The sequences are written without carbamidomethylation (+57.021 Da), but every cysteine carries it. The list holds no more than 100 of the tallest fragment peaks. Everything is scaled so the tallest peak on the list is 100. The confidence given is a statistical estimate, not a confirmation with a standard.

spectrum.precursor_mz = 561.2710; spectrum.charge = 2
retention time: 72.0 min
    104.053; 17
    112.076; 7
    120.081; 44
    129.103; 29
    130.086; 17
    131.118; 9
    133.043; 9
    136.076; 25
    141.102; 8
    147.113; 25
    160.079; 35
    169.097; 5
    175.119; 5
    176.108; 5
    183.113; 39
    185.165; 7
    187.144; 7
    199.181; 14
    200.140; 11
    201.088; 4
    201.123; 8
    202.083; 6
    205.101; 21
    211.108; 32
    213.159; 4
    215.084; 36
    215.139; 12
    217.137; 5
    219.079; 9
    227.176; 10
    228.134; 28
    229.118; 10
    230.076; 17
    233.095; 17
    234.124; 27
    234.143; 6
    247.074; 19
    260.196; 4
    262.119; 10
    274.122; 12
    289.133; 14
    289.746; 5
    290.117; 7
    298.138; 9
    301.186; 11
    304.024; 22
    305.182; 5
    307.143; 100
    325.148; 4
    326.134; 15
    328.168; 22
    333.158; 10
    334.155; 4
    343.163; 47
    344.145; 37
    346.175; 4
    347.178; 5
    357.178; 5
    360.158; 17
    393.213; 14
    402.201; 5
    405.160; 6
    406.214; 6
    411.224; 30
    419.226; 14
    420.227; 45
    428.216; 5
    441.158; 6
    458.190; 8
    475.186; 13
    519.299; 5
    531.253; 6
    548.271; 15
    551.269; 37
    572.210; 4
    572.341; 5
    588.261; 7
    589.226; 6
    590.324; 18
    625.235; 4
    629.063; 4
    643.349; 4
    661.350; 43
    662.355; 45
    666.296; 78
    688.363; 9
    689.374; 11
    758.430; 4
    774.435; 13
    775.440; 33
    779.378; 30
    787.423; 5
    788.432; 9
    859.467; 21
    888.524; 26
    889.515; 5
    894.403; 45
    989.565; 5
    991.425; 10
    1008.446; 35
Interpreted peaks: y1 = 147.113, y2 = 307.143, y3 = 420.227, y4 = 551.269, y5 = 666.296, y6 = 779.378, y7 = 894.403, y8 = 1008.446, b2 = 228.134, b3 = 343.163, y1-18 = 129.103, y1-17 = 130.086, y2-18 = 289.133, y2-17 = 290.117, y8-17 = 991.425, b2-17 = 211.108, b3-18 = 325.148, b3-17 = 326.134, a2 = 200.140, int. DID = 344.145, int. IDM = 360.158, int. MLC = 405.160, int. NDID = 458.190, int. DIDM = 475.186, imm M = 104.053, imm C(cam) = 133.043
Candidates:
  LNDIDMLCK (99%)
Share of listed intensity explained: 43%; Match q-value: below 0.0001; Measured neutral mass: 1120.527 Da
Further peaks fit a co-eluting peptide: MTLIIENASK (2+), giving b2 = 233.095, y2 = 234.143, y3 = 305.182, y4 = 419.226, y5 = 548.271, y6 = 661.350, y7 = 774.435

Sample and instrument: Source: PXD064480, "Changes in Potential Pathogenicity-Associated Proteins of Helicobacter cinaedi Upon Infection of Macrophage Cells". Sample species: Helicobacter cinaedi CCUG 18818 = ATCC BAA-847. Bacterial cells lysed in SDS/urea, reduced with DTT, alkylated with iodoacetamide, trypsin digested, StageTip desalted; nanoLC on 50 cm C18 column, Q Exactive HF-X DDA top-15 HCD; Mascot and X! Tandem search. The sample: strain: ATCC BAA-847. Cleavage enzyme: trypsin.